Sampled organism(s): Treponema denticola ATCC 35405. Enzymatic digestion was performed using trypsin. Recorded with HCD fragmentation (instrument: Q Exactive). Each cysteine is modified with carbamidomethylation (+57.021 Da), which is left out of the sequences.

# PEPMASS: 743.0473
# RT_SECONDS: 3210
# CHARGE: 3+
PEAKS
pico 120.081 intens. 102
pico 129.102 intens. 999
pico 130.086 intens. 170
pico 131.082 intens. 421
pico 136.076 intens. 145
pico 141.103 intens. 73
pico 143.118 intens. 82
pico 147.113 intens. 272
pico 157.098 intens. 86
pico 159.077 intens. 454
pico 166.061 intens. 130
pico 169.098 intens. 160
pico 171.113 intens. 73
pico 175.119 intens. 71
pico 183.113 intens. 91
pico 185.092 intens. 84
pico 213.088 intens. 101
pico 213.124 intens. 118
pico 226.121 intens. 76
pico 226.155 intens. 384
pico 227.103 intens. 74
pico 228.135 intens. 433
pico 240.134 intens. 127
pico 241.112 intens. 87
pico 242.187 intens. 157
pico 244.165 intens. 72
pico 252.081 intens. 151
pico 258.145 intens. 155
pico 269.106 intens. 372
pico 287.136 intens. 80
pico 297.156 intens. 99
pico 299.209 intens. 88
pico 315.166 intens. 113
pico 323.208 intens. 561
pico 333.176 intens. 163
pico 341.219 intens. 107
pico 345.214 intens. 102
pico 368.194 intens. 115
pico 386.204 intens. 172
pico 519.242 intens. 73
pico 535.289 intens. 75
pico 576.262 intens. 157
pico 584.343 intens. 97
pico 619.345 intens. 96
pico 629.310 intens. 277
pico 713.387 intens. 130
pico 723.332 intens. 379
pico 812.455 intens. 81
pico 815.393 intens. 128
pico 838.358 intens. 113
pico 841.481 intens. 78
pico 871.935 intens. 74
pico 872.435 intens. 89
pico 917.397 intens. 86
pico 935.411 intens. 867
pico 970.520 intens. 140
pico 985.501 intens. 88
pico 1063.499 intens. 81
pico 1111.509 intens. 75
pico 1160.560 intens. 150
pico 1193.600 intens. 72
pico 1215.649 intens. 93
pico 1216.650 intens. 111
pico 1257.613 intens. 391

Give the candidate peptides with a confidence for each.
SAVGAVLKDEPPKPDFGGEGEK (99%)

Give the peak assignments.
129.102 y1-H2O
935.411 y9
323.208 internal-PPK
159.077 b2
228.135 internal-AVG
131.082 a2
1257.613 y12
226.155 internal-PK
723.332 y7
629.310 y12++
147.113 y1
386.204 b5
130.086 y1-NH3
333.176 y3
576.262 y6
242.187 internal-LK
258.145 b3
1160.560 y11
970.520 b10
815.393 y15++
240.134 b3-H2O
368.194 b5-H2O
838.358 y8
315.166 b4
341.219 internal-GAVL
120.081 imm(F)
213.088 internal-PD
297.156 b4-H2O
872.435 y16++ isotope
985.501 y19++
157.098 internal-VG
917.397 y9-H2O
185.092 internal-PD-CO
143.118 internal-AV-CO
1063.499 y10
841.481 b9
535.289 internal-PPKPD
227.103 internal-EP
871.935 y16++
171.113 internal-AV
519.242 y5

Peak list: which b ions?
b2, b3, b4, b5, b9 and b10.